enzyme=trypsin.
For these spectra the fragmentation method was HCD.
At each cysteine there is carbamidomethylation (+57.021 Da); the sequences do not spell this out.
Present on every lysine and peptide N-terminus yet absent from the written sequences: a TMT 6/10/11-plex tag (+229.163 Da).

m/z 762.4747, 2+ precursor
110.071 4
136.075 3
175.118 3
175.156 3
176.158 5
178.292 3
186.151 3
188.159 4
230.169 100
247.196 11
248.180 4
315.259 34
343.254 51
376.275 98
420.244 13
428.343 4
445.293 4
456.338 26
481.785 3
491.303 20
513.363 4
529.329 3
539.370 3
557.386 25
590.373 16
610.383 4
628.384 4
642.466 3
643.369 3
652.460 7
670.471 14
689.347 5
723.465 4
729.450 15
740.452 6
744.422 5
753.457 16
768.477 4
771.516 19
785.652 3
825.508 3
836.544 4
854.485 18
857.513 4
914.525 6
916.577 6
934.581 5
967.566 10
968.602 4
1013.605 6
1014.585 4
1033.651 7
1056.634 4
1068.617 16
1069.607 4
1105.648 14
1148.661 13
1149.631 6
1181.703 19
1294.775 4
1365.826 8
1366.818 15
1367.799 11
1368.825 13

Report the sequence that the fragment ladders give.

Precursor m/z 762.4747 at 2+ works out to 1522.935 Da neutral mass.

y series read C-terminus first; origin at water plus a proton (19.018):
y1 376.275: +357.257 = K(+229.16)
y2 491.303: +115.028 = D
y3 590.373: +99.070 = V
y5 854.485: +264.112 = a gap that could be T + Y
y6 967.566: +113.081 = L/I
y7 1068.617: +101.051 = T
y8 1181.703: +113.086 = L/I
From the final y ion to the full peptide (MH+): 342.24 = L/I with the terminal +229.16

b series (read from the N-terminus; start 1.007, a proton):
b1 343.254: +342.247 = L/I with the terminal +229.16
b2 456.338: +113.084 = L/I
b3 557.386: +101.048 = T
b4 670.471: +113.085 = L/I
b5 771.516: +101.045 = T
b6 934.581: +163.065 = Y
b7 1033.651: +99.070 = V
The whole peptide (MH+ - H2O) lies 472.28 above the last b ion, matching a gap that could be D + K(+229.16)

The sequence assigned to this spectrum is ILTLTYVDK, and its computed mass is 1522.938 Da. Telling L from I takes more than these masses.

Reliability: firm, 99%
Marked peaks:
ion	m/z
y1	376.275
y2	491.303
y3	590.373
y5	854.485
y6	967.566
y7	1068.617
y8	1181.703
b1	343.254
b2	456.338
b3	557.386
b4	670.471
b5	771.516
b6	934.581
b7	1033.651
b3-H2O	539.370
b4-H2O	652.460
b6-H2O	916.577
a1	315.259
a2	428.343
Imm-Y	136.075
whole tag	230.169